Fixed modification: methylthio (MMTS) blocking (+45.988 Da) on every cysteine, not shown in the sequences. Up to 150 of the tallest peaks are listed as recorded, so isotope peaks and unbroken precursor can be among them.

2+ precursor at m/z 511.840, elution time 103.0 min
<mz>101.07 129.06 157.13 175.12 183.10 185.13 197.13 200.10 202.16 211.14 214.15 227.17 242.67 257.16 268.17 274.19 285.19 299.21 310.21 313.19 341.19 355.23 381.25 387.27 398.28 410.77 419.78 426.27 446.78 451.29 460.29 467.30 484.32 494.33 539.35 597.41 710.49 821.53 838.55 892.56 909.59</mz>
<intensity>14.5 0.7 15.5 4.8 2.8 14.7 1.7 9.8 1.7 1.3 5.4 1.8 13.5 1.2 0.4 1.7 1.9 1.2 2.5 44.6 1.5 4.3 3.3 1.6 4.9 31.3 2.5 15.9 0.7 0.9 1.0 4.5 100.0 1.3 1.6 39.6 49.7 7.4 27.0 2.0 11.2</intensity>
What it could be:
1. LAQLIPIVR (prob. 0.99)
Modified residues: none
Theoretical neutral mass: 1021.6648 Da
Backbone bonds with an ion: 8 of 8
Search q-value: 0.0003
Order taken from the database: none
Fragment matches: 484.32 = y4 | 710.49 = y6 | 313.19 = b3 | 597.41 = y5 | 838.55 = y7 | 426.27 = b4 | 157.13 = a2 | 185.13 = b2 | 101.07 = imm(Q) | 242.67 = y4 2+ | 909.59 = y8 | 200.10 = internal AQ | 821.53 = y7-NH3 | 398.28 = a4 | 175.12 = y1 | 467.30 = y4-NH3 | 355.23 = internal QLI | 419.78 = y7 2+ | 310.21 = internal PIV | 892.56 = y8-NH3 | 285.19 = a3 | 227.17 = internal LI | 274.19 = y2 | 387.27 = y3 | 539.35 = b5 | 211.14 = internal IP | 257.16 = y2-NH3 | 299.21 = y5 2+ | 446.78 = y8-NH3 2+

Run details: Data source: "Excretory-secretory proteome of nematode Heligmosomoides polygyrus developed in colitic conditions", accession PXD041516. Sampled organism(s): Heligmosomoides polygyrus bakeri. Sample conditions: material: excretory-secretory products; time: L4 stage (6 days post infection). The digest was prepared with trypsin. The instrument in this experiment was LTQ Orbitrap Elite.